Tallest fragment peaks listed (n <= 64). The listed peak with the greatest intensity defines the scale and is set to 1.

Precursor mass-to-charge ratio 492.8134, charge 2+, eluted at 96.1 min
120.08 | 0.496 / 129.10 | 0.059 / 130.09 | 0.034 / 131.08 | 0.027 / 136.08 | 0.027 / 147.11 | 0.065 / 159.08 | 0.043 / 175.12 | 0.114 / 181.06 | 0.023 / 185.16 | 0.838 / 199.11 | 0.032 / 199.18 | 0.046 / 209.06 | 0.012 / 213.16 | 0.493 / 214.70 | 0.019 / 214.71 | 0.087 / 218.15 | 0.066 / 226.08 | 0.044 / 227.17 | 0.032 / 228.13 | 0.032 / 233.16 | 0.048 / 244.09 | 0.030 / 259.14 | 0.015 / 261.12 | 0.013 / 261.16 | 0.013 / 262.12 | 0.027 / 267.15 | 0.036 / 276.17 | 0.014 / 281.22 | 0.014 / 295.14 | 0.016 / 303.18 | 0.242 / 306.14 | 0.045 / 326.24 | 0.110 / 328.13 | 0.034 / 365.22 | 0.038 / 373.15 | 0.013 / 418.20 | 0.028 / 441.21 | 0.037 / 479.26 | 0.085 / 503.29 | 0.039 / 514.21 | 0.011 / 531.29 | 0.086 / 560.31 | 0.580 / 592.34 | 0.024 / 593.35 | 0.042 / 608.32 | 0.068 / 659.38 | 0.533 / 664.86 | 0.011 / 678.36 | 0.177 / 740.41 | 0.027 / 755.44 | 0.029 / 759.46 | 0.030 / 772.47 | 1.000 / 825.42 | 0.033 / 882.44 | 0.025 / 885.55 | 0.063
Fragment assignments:
m/z 772.47: y7
m/z 185.16: a2
m/z 560.31: y5
m/z 659.38: y6
m/z 213.16: b2
m/z 175.12: y1
m/z 326.24: b3
m/z 885.55: y8
m/z 199.18: internal IL-CO
m/z 503.29: y4
m/z 228.13: internal NL
m/z 227.17: internal IL
m/z 755.44: y7-NH3
m/z 259.14: y2-NH3
m/z 276.17: y2
Candidates, best first:
1. VILVGNLTR (99%)
Molecular formula: C44H81N13O12 | Calculated mass: 983.6128 Da | Explained intensity: 63% | Bond coverage: 7 of 8 | Order not shown by the fragments: N6-L7

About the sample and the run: Sample origin: Nautilia sp. PV-1. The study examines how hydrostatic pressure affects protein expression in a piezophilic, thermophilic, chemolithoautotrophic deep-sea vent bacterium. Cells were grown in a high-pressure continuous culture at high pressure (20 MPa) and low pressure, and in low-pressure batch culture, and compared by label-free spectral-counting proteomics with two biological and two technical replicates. The sample: strain: PV-1; material: cells; genome: NZ_CP026530. Digestion: trypsin. Mass spectrometer used: Q Exactive HF.